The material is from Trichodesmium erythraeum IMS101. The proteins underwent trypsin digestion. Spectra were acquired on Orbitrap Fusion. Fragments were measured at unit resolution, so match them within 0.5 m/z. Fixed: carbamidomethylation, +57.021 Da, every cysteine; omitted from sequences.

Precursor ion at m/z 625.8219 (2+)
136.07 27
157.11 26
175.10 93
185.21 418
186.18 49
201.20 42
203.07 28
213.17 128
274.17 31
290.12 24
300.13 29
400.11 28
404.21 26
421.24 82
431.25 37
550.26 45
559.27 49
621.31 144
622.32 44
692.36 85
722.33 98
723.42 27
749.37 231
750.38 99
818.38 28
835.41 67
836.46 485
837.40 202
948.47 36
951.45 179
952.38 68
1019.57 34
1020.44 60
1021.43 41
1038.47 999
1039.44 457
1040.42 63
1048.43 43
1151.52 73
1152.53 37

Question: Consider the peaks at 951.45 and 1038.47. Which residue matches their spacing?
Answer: The interval measures 87.02 and matches serine (S), residue mass 87.03.

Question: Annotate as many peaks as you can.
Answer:
175.10 → y1 +R
274.17 → y2 +V
421.24 → y3 +F
550.26 → y4 +E
621.31 → y5 +A
692.36 → y6 +A
749.37 → y7 +G
836.46 → y8 +S
951.45 → y9 +D
1038.47 → y10 +S
1151.52 → y11 +L
213.17 → b2 +VL
300.13 → b3 +S
559.27 → b6 +DSG
157.11 → y1-H2O
404.21 → y3-NH3
818.38 → y8-H2O
1020.44 → y10-H2O
185.21 → a2
1048.43 → a11
622.32 → y5 isotope
750.38 → y7 isotope
837.40 → y8 isotope
952.38 → y9 isotope
1039.44 → y10 isotope
1152.53 → y11 isotope

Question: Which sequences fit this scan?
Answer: VLSDSGAAEFVR
Confidence: 99%
Lower-ranked matches: none in contention

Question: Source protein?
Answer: Asparaginase (Tery_0258, Q119T2), residues 116 to 127.

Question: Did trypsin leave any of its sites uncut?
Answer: No.

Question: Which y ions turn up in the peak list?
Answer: y1, y2, y3, y4, y5, y6, y7, y8, y9, y10 and y11.